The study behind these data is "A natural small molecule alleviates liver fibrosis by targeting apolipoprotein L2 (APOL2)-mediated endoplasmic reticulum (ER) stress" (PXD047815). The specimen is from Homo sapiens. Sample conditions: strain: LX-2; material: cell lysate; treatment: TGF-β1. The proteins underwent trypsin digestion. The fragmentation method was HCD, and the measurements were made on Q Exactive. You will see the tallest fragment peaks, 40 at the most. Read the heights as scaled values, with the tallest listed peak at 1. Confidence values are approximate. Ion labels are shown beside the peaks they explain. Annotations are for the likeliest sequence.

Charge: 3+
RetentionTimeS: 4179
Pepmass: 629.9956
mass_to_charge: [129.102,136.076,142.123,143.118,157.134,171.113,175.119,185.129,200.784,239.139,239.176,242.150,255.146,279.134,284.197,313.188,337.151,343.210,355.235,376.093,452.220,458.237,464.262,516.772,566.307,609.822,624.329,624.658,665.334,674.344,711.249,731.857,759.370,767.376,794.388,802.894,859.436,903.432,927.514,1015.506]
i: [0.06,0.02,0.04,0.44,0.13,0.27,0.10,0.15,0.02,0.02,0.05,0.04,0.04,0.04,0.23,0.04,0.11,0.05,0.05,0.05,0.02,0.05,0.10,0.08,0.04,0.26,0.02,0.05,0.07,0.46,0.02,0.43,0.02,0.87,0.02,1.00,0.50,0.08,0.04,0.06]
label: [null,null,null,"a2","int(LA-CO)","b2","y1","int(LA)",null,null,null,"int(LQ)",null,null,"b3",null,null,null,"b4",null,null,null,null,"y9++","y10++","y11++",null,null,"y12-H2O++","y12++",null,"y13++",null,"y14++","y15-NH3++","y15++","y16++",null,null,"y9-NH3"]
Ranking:
1. GILAADESVGTMGNRLQR	0.99
Modifications: none
Calculated mass: 1886.9632 Da
Precursor error: +0.9 ppm
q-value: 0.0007
Protein match: Fructose-bisphosphate aldolase B (ALDOB, P05062)
Position in protein: 29-46
Neutral mass: 1886.965 Da
Residues the ladder does not order: G1-I2, G10-Q17